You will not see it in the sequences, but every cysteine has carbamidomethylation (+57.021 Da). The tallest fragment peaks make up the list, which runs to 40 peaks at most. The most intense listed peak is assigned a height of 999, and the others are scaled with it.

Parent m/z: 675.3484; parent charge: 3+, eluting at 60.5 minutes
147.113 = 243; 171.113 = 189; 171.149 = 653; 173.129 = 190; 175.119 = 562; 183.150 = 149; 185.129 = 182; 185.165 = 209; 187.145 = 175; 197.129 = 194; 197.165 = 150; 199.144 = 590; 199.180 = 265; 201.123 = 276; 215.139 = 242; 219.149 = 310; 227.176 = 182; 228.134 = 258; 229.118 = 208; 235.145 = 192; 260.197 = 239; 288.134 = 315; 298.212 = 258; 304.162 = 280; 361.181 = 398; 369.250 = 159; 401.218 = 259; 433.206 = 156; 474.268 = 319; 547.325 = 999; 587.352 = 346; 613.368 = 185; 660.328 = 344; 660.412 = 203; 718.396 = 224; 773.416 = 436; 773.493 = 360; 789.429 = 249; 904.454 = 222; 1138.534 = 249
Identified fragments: 175.12 is y1; 361.18 is y3; 587.35 is y5; 474.27 is y4; 219.15 is a2; 304.16 is b3; 228.13 is int. VGA; 789.43 is y7; 718.40 is y6; 904.45 is y8
Peptide call: FVGAGGGLSLNFDAMLLGER - 90%
Mods: none; Precursor mass error: +1.8 ppm; Share of listed intensity explained: 27%; Backbone bonds with an ion: 8 of 19; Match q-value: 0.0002; Protein: Nucleoid-associated protein VSAL_I1059 (VSAL_I1059, B6EIV0); Protein's organism: Aliivibrio salmonicida; Neutral mass: 2023.023 Da

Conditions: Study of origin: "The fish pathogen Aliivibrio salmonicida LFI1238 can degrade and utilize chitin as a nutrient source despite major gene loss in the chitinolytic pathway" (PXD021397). Species sampled: Aliivibrio salmonicida LFI1238. Conditions of this sample: strain: LFI1238; medium: minimal medium with 1% beta-chitin as sole carbon source; time: mid-exponential phase. The sample was digested using trypsin. Instrument: Q Exactive (fragmentation by HCD).